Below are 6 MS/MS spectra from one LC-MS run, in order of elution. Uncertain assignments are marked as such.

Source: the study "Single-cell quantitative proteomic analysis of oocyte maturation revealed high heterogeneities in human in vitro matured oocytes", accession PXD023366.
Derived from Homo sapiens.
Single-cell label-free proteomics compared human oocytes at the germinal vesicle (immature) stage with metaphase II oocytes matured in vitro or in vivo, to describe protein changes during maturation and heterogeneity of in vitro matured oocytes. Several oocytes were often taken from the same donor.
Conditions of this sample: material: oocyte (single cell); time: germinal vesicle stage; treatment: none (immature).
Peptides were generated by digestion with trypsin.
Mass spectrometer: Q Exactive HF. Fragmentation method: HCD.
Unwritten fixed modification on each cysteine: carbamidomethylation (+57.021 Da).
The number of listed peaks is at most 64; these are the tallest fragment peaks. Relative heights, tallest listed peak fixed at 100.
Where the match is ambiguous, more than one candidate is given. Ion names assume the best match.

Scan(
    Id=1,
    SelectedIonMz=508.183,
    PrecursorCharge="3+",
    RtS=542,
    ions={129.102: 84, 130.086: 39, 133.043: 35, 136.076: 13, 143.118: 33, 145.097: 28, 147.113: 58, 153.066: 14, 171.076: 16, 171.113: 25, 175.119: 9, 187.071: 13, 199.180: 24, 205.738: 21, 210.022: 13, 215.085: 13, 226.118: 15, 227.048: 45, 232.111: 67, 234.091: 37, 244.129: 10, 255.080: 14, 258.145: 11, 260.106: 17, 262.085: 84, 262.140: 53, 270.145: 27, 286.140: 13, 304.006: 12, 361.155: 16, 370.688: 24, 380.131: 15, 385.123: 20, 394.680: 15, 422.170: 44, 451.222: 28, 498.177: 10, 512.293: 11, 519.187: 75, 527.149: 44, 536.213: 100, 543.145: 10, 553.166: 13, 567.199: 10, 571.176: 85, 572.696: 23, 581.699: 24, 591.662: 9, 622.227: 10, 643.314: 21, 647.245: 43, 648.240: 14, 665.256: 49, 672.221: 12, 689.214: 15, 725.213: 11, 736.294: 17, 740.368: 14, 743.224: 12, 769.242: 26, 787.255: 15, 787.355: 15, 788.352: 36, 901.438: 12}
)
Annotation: {"y1-H2O": 129.102, "y1-NH3": 130.086, "imm. C(cam)": 133.043, "internal-VA-CO": 143.118, "y1": 147.113, "internal-VA": 171.113, "internal-CV-CO": 232.111, "a2": 234.091, "y2-H2O": 244.129, "internal-CV": 260.106, "b2": 262.085, "y2": 262.140, "b3": 361.155, "y3": 422.170, "y4-NH3": 519.187, "y4": 536.213, "b5-H2O": 553.166, "b5": 571.176, "y10-H2O(2+)": 572.696, "y10(2+)": 581.699, "y11-H2O(2+)": 622.227, "y5-H2O": 647.245, "y5": 665.256, "y6": 736.294, "b7-H2O": 769.242, "b7": 787.255}
Peptide call: TCVADESAENCDK plus an aluminium ion in place of three protons (+23.958 Da), site not determined
How sure: 0.90
Protein: Albumin (ALB, P02768)

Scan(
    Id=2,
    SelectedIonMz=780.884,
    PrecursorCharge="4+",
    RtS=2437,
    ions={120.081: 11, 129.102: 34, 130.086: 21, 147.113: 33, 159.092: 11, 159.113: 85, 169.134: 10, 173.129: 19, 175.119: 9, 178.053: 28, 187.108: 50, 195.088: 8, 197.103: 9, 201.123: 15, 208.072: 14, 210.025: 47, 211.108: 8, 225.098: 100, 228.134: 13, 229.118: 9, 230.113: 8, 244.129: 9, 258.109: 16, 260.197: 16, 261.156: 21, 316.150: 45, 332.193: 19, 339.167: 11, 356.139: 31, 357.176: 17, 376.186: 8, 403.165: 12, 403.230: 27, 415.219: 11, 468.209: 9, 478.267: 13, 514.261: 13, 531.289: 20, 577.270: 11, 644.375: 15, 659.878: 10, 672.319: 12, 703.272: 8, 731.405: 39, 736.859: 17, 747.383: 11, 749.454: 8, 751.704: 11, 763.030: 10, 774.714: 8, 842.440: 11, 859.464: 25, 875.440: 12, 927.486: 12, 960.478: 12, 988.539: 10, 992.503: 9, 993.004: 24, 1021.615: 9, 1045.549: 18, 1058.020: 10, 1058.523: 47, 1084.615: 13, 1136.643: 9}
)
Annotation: {"y1-H2O": 129.102, "y1-NH3": 130.086, "y1": 147.113, "a2": 159.113, "b2": 187.108, "internal-AGT": 230.113, "y2-NH3": 244.129, "internal-EAG": 258.109, "y2": 261.156, "b3": 316.150, "y3": 332.193, "internal-EVQ-H2O": 339.167, "internal-EVQ": 357.176, "y4": 403.230, "b4": 415.219, "y5-NH3": 514.261, "y5": 531.289, "y6": 644.375, "b6": 672.319, "y7": 731.405, "y8-NH3": 842.440, "y8": 859.464, "y18(2+)": 960.478}
Peptide call: SVEVQEVGTQGSPVEVQEAGTQQSLQAANK with a sodium ion in place of a proton (+21.982 Da) (unlocalised)
How sure: 0.40
Not ruled out: something else (prob. 0.60)

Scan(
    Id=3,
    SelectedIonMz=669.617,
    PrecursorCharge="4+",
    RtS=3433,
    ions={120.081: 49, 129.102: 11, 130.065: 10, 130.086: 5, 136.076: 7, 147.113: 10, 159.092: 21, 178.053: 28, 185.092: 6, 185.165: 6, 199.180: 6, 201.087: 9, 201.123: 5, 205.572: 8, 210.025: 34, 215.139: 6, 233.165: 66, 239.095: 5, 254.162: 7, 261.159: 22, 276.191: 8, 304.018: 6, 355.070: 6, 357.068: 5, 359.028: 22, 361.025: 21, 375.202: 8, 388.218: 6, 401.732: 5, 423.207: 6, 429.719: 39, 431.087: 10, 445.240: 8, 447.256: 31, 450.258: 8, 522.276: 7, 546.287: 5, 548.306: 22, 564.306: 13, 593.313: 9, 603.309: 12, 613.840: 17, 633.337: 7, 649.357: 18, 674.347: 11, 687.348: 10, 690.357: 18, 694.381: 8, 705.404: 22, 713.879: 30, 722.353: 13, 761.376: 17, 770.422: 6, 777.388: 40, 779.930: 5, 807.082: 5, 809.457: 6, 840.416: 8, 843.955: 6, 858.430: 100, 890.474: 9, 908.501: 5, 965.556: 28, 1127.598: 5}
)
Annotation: {"imm. F": 120.081, "y1-H2O": 129.102, "y1-NH3": 130.086, "y1": 147.113, "internal-PS": 185.092, "internal-AE": 201.087, "a2": 233.165, "internal-PR": 254.162, "b2": 261.159, "y4": 388.218, "y10(2+)": 429.719, "y5": 445.240, "y6": 546.287, "y7": 603.309, "y8": 674.347, "y9": 761.376, "y10-H2O": 840.416, "y10": 858.430, "b17(2+)": 908.501, "b9": 965.556}
Peptide call: FIPRPPSVAPPPM(ox)VAEIPSAGTGPGSK with an M+2 precursor
How sure: 0.90
Elemental formula: C121H193N31O35S; Share of listed intensity explained: 44%; Protein: Y-box-binding protein 2 (YBX2, Q9Y2T7)

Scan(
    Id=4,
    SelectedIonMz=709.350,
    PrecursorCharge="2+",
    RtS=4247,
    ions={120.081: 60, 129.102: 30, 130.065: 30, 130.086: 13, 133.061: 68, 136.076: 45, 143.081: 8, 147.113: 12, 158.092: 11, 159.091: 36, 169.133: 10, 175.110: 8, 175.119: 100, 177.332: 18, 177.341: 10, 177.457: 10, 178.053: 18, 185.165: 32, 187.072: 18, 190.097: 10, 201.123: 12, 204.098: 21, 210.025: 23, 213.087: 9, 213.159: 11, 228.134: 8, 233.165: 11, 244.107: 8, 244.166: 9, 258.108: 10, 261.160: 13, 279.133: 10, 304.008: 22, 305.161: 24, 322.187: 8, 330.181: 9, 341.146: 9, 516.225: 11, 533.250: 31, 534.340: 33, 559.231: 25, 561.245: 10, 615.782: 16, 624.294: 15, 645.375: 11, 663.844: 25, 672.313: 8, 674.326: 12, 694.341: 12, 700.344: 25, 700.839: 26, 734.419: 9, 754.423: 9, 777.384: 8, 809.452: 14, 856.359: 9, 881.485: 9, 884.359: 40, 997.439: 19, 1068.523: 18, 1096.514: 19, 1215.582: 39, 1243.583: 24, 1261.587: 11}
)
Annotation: -
Peptide call: no reliable match

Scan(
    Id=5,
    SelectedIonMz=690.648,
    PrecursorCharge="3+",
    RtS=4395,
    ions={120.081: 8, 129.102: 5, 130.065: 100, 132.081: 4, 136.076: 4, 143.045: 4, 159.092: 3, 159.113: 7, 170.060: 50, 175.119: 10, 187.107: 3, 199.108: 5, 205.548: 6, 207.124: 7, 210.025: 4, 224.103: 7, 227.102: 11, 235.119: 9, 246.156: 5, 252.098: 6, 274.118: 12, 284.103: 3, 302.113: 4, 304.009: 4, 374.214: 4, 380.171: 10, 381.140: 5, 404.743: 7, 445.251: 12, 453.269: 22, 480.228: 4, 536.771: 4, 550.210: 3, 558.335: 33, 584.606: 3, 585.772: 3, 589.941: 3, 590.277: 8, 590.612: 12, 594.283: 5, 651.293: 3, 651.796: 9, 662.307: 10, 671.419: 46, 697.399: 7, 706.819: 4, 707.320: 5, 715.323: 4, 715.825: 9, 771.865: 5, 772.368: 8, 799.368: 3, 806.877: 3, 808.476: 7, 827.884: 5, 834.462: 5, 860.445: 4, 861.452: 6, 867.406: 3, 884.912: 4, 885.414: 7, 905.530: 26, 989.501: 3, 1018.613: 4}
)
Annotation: {"imm. W": 159.092, "y1": 175.119, "y2": 246.156, "a2": 274.118, "b2-H2O": 284.103, "b2": 302.113, "y3": 374.214, "y7(2+)": 404.743, "y4": 445.251, "y8(2+)": 453.269, "y5": 558.335, "y15(3+)": 590.277, "y15(3+) isotope": 590.612, "y11(2+)": 651.293, "y6": 671.419, "y12(2+)": 715.323, "y13(2+)": 771.865, "y13(2+) isotope": 772.368, "y7": 808.476, "y15(2+)": 884.912, "y15(2+) isotope": 885.414, "y8": 905.530, "y9": 1018.613}
Peptide call: DWPELQDDIPHILAQAR and an iron(III) ion in place of three protons (+52.911 Da), position not fixed by the fragments
How sure: 0.90
Protein: NACHT, LRR and PYD domains-containing protein 2 (NLRP2, Q9NX02)

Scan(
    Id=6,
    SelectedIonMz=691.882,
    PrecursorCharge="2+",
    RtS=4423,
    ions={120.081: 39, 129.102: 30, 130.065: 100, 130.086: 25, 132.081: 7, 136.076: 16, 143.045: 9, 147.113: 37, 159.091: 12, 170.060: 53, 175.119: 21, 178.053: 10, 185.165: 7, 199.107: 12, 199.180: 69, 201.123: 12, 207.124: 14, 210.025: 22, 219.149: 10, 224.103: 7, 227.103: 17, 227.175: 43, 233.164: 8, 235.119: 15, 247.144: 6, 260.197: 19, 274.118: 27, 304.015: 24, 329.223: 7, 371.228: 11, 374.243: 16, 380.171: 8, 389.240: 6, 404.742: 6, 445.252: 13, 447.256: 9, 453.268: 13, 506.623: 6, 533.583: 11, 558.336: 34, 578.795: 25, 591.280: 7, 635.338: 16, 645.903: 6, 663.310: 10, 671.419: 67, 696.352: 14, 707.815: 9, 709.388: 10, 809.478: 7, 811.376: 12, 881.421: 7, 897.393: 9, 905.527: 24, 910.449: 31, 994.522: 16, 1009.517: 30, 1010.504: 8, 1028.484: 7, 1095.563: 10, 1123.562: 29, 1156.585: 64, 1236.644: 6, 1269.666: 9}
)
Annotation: {"imm. F": 120.081, "y1-H2O": 129.102, "y1-NH3": 130.086, "y1": 147.113, "a2": 199.180, "internal-FV-CO": 219.149, "b2": 227.175, "internal-FV": 247.144, "y2": 260.197, "y3-H2O": 371.228, "b3": 374.243, "y3": 389.240, "y10(2+)": 578.795, "y11(2+)": 635.338, "b6": 709.388, "y7": 811.376, "y8": 910.449, "b9": 994.522, "y9": 1009.517, "a10": 1095.563, "b10": 1123.562, "y10": 1156.585, "b11": 1236.644, "y11": 1269.666}
Peptide call: ILFVVDGLDELK and a sodium ion in place of a proton (+21.982 Da), position not fixed by the fragments
How sure: 0.90
Protein: NACHT, LRR and PYD domains-containing protein 7 (NLRP7, Q8WX94)